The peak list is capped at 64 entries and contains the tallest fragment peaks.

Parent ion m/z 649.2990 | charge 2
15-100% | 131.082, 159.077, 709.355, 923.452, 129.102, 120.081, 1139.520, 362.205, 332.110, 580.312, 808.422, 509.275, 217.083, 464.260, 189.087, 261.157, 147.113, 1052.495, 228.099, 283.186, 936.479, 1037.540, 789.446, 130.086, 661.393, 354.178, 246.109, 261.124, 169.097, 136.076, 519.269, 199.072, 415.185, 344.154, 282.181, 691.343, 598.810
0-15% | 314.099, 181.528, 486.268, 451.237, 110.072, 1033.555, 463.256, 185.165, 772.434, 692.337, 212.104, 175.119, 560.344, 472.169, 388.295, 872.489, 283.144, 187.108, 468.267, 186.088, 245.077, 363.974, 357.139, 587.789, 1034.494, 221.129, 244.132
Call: SASEDVEAFTNK
Posterior probability: 99%
Modifications: none; Chemical formula: C54H84N14O23; Precursor mass error: +0.1 ppm; Matched intensity: 69%; Bond coverage: 10 of 11; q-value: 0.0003; Organism: Drosophila melanogaster; Order not shown by the fragments: S1-A2
Assignments: 120.081 [immonium F] | 129.102 [y1-H2O+] | 130.086 [y1-NH3+] | 131.082 [a2+] | 147.113 [y1+] | 159.077 [b2+] | 189.087 [internal-SE-CO] | 199.072 [internal-SE-H2O] | 217.083 [internal-SE] | 228.099 [b3-H2O+] | 244.132 [y2-NH3+] | 245.077 [internal-ED] | 246.109 [b3+] | 261.157 [y2+] | 314.099 [internal-SED-H2O] | 332.110 [internal-SED] | 357.139 [b4-H2O+] | 362.205 [y3+] | 415.185 [internal-DVEA] | 472.169 [b5-H2O+] | 509.275 [y4+] | 580.312 [y5+] | 691.343 [y6-H2O+] | 709.355 [y6+] | 808.422 [y7+] | 923.452 [y8+] | 1052.495 [y9+] | 1139.520 [y10+]

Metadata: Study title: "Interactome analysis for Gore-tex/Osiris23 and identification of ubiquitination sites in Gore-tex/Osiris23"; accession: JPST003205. Sample source (organism): Drosophila melanogaster. The sample: strain: Schneider 2 (S2) cells; material: cultured cells; medium: Sf-900II serum-free medium. The enzyme used for digestion was trypsin.